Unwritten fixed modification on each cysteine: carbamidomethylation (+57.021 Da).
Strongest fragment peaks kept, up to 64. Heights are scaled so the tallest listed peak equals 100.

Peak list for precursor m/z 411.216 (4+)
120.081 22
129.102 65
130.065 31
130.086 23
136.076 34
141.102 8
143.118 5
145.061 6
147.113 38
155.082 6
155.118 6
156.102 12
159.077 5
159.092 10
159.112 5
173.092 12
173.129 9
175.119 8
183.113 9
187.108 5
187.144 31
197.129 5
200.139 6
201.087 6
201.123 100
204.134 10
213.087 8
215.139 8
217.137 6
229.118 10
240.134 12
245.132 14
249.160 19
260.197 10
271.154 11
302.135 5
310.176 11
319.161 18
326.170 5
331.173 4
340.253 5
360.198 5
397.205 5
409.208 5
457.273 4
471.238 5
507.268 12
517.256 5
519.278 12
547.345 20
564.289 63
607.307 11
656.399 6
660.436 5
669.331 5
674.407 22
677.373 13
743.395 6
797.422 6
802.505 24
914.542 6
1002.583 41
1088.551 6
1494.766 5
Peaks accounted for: 147.113 -> y1 +K; 310.176 -> y2 +Y; 669.331 -> y5 +DIM; 797.422 -> y6 +K; 331.173 -> b3 +SRS; 517.256 -> b4 +W; 1088.551 -> b9; 129.102 -> y1-H2O; 130.086 -> y1-NH3; 136.076 -> immonium Y; 159.092 -> immonium W
Rank 1: SRSWTNIKDIMYK
Confidence in the match: confident
Could also be: nothing close
PTMs: none | Monoisotopic mass: 1640.8345 Da | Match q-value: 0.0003 | Protein match: enoyl-CoA hydratase (NEMVEDRAFT_v1g189124, A7SF39) | Protein's organism: Nematostella vectensis | Measured neutral mass: 1640.835 Da | Stretches of unproven order: S1-S3, T5-I7, I10-M11

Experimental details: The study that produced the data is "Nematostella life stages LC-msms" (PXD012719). The specimen is from Nematostella vectensis. Digested with trypsin. Mass spectrometer used: Q Exactive. Where isotope peaks gave a fragment's charge, it was converted to its singly charged m/z.